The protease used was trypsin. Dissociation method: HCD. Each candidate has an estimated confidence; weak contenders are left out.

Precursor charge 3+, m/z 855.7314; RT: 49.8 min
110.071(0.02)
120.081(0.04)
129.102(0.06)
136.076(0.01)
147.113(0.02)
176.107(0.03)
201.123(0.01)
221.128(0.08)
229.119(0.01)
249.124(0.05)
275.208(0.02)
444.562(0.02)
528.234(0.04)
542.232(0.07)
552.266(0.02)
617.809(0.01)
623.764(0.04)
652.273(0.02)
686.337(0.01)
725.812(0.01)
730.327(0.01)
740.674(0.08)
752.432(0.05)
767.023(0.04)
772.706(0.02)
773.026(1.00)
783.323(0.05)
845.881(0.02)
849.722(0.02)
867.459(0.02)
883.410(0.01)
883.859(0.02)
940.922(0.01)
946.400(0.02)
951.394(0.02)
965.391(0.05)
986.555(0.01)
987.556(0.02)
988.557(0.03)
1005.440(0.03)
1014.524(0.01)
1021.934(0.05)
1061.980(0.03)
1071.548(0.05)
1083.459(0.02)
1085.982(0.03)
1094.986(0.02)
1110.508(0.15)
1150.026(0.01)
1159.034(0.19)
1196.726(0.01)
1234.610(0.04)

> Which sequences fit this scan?
FTPPLEDSC(cam)FHYGFN(deam)SNYLKK
Estimated probability: 95%
Also possible: none

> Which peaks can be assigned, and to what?
147.113 is y1+, 275.208 is y2+, 752.432 is y6+, 867.459 is y7+, 1014.524 is y8+, 1071.548 is y9+, 1234.610 is y10+, 617.809 is y10++, 686.337 is y11++, 883.410 is y14++, 940.922 is y15++, 1005.440 is y16++, 1061.980 is y17++, 1110.508 is y18++, 740.674 is y18+++, 1159.034 is y19++, 773.026 is y19+++, 249.124 is b2+, 129.102 is y1-H2O+, 1150.026 is y19-H2O++, 221.128 is a2+, 849.722 is p-H2O+++, 552.266 is PPLED internal, 110.071 is imm. H, 120.081 is imm. F, 136.076 is imm. Y